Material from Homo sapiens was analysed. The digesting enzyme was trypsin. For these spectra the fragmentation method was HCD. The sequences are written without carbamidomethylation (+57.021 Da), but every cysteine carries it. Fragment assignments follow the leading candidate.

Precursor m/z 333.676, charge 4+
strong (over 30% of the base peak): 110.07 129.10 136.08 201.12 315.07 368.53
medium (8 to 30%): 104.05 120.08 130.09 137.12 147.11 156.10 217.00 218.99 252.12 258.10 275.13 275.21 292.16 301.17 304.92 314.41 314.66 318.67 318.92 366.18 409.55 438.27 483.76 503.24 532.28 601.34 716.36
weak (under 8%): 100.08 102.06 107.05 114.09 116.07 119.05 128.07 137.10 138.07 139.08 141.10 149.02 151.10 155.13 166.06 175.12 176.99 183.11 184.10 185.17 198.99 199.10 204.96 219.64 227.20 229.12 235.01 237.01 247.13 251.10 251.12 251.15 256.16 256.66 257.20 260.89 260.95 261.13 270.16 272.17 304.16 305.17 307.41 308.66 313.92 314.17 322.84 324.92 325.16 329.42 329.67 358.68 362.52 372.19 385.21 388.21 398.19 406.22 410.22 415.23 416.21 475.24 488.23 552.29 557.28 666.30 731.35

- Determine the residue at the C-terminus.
  Lysine, K.

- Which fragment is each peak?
  110.07: Imm-H
129.10: y1-H2O
130.09: y1-NH3
136.08: Imm-Y
147.11: y1
201.12: a2
219.64: y3++
229.12: b2
247.13: HH-CO internal
251.15: IH internal
252.12: b4++
257.20: y2-H2O
275.13: HH internal
275.21: y2
292.16: YK internal
301.17: y4++
304.92: y9++++
305.17: y9++++ 13C
308.66: b5++
322.84: y7+++
329.42: parent-NH3++++
329.67: parent-NH3++++ 13C
358.68: y5++
366.18: b3
368.53: y8+++
388.21: IHH internal
406.22: y9+++
415.23: y6++
438.27: y3
475.24: y7-NH3++
483.76: y7++
503.24: b4
552.29: y8++
601.34: y4
716.36: y5
731.35: b6

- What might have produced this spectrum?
  DIHHIDYYKK (confidence 99%)